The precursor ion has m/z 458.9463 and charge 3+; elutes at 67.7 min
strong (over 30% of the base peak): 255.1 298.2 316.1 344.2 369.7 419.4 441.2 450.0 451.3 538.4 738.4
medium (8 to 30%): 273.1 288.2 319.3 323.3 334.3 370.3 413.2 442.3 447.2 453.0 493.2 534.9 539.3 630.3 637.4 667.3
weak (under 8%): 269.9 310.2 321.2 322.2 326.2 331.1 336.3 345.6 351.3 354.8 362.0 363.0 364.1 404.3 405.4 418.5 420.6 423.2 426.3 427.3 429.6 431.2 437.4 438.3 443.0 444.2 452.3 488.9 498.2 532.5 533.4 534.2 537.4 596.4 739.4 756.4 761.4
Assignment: [TMTpro]-YQAAVSK[TMTpro]
Confidence in the match: 99%
Mods: a TMTpro tag on the N-terminus and a TMTpro tag on K7; Formula: C50[13C]14H105N11[15N]4O17; Calculated monoisotopic mass: 1373.8164 Da; Matched intensity: 39%; Cleavages seen: 5 of 6; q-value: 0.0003; From protein: LIM domain and actin-binding protein 1 (LIMA1, Q9UHB6); Location: 274-280; Order taken from the database: Y1-Q2
Assignments: 451.3 [y1+], 538.4 [y2+], 637.4 [y3+], 319.3 [y3++], 354.8 [y4++], 596.4 [b2+], 667.3 [b3+], 334.3 [b3++], 738.4 [b4+], 369.7 [b4++], 419.4 [b5++], 453.0 [prec-H2O+++], 452.3 [y1+ isotope], 539.3 [y2+ isotope], 739.4 [b4+ isotope]

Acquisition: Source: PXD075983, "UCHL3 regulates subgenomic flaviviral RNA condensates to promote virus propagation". The material is from Homo sapiens. Sample details: strain: HEK293; material: streptavidin pulldown of cell lysate; extract: biotinylated proteins (BASU proximity labelling, streptavidin enrichment); mixed conditions: ZIKV sfRNA-BoxB or control RNA motif, Zika virus or mock infection. The enzyme used for digestion was trypsin. The instrument was Q Exactive HF, and the fragmentation method was CID. Fragments were measured at unit resolution, so match them within 0.5 m/z.